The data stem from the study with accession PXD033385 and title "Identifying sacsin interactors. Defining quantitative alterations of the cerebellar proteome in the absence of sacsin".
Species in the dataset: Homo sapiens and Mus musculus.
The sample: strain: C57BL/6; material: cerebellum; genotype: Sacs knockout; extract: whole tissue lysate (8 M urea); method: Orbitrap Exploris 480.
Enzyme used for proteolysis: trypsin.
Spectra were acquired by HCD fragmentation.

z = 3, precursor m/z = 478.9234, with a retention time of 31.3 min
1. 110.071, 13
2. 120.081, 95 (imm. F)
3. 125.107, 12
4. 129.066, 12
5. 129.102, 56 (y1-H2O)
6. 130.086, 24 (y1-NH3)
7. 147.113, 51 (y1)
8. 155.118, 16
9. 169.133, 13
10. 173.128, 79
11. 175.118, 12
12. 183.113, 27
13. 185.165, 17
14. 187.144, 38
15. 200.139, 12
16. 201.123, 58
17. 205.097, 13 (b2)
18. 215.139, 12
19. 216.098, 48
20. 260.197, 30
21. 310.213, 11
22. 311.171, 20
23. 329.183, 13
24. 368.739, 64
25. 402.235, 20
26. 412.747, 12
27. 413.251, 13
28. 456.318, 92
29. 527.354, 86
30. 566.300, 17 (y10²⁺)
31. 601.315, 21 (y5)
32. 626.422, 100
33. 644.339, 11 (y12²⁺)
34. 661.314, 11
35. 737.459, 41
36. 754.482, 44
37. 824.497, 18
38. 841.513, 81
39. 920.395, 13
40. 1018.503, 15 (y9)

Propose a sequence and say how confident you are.
1. FGVLSDSKPEEVK: probable

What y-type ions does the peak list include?
y1, y5, y9, y10 and y12.